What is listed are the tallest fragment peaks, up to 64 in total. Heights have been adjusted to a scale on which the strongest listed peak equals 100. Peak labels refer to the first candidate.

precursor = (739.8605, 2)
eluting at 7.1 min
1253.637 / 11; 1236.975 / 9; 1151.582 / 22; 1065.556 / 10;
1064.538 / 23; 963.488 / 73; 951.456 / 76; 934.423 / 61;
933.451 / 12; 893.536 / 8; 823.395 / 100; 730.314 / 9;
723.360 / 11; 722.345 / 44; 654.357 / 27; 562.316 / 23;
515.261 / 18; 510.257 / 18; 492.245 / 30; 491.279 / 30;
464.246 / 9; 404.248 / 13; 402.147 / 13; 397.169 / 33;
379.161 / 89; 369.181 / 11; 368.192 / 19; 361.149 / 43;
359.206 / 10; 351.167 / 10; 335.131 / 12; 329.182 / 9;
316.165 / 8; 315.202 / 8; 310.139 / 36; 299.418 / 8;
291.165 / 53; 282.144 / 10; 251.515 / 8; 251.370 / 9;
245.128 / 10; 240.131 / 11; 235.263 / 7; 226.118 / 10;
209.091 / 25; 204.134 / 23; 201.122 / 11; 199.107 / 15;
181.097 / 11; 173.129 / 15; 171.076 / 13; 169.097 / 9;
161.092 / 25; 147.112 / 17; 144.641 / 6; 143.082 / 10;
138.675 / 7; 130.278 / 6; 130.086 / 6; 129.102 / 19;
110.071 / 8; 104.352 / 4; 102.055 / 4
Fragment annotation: y1 at 147.112, y2 at 204.134, y3 at 291.165, y4 at 404.248, y5 at 491.279, y6 at 562.316, y7 at 722.345, y8 at 823.395, y9 at 951.456, y10 at 1064.538, y11 at 1151.582, y1-H2O at 129.102, y1-NH3 at 130.086, y9-H2O at 933.451, y9-NH3 at 934.423, b2-H2O at 209.091, b3-H2O at 310.139, b4-H2O at 397.169, b5-H2O at 510.257, a1 at 102.055, a2 at 199.107, SL-CO internal at 173.129, SL internal at 201.122, SLQ internal at 329.182
Best hit: EPTSLQTC(cam)ASLSGK, high
PTMs: carbamidomethylation on C8
Molecular formula: C60H103N17O24S
Monoisotopic mass: 1477.7083 Da
Explained intensity: 53%
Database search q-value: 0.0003
Precursor neutral mass: 1477.706 Da
Order taken from the database: E1-T3

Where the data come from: The sample: material: cells. Cleavage enzyme: trypsin. Source instrument: Orbitrap Fusion Lumos.